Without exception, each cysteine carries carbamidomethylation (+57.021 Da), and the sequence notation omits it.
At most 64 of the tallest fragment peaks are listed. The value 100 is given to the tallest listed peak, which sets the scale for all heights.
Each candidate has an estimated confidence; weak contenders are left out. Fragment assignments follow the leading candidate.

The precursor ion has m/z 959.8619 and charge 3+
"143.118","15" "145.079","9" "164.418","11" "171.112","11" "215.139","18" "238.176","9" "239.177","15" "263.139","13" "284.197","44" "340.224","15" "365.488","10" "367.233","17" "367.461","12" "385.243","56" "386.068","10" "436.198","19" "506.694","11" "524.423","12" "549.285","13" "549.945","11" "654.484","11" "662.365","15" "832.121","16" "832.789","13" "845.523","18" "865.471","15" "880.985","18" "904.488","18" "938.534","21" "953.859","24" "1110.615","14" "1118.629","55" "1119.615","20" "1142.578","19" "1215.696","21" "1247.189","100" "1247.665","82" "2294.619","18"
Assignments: 143.12 a2, 171.11 b2, 215.14 internal-LT, 284.20 b3, 367.23 b4-H2O, 385.24 b4, 436.20 y3, 549.29 y4, 662.37 y5, 845.52 b8, 904.49 y7, 953.86 precursor-H2O+++, 1118.63 y9
Match: GLLTPLHLAAGNRDSKDTLELLLM[+15.9949]NR (confidence 90%)
Modified residues: oxidation on M24 | Molecular formula: C124H213N37O39S | Calculated monoisotopic mass: 2876.5542 Da | Error: +3.4 ppm | Explained intensity: 39% | Protein match: Ankyrin repeat domain-containing protein 49 (ANKRD49, Q8WVL7) | Residues: 173-198 | Species: Homo sapiens | Neutral mass: 2876.564 Da | Residues whose order the peaks leave open: G1-L2, P5-L8, A9-D17, T18-L19, E20-L21, M24-R26

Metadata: Organism: Homo sapiens. Proteolysis was carried out with trypsin. The peptide ions were fragmented by HCD.